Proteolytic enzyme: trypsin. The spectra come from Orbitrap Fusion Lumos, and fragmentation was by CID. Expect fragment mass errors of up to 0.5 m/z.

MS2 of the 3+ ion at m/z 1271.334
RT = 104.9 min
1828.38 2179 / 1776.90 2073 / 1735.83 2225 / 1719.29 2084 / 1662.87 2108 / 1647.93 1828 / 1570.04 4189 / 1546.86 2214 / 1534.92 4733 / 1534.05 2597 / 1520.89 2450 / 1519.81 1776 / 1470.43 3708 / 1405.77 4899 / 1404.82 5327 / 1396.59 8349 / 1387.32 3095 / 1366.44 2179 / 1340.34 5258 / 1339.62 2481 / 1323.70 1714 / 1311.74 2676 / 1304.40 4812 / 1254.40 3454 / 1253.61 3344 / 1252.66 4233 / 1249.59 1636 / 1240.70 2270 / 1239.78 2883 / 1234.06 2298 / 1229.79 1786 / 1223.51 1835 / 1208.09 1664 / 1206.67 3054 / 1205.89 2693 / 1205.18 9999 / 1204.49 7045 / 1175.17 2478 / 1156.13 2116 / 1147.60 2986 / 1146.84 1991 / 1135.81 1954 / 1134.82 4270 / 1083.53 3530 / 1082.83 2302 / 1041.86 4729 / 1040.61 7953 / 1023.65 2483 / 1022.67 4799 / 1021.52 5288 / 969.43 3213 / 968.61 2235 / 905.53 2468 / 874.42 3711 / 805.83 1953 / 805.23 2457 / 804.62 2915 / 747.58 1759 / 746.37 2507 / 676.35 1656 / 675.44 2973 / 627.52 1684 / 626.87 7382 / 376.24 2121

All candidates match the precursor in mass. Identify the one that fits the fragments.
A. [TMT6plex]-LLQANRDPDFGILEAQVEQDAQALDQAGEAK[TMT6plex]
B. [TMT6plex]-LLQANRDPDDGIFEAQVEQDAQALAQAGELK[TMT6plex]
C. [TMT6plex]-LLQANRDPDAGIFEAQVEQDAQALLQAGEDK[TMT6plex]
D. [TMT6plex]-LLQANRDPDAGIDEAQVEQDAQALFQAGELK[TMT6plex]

Select D ([TMT6plex]-LLQANRDPDAGIDEAQVEQDAQALFQAGELK[TMT6plex]).

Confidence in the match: very strong, 99%
Assignments: 376.24: y1 | 626.87: b9^2 | 675.44: y4 | 676.35: y4+i | 746.37: y5 | 805.23: b13^2 | 874.42: y6 | 969.43: b16^2 | 1021.52: y7 | 1040.61: b7 | 1083.53: b18^2 | 1134.82: y8 | 1135.81: y8+i | 1204.49: b20^2 | 1205.89: y9 | 1208.09: y20-NH3^2 or y20-H2O^2 | 1252.66: b9 | 1253.61: b9+i | 1304.40: b22^2 | 1323.70: b10 | 1339.62: b23^2 | 1396.59: b24^2 | 1404.82: y11 | 1405.77: y11+i | 1519.81: y12 | 1534.05: b26^2 | 1647.93: y13 | 1719.29: b30^2 | 1735.83: y30^2 | 1776.90: y14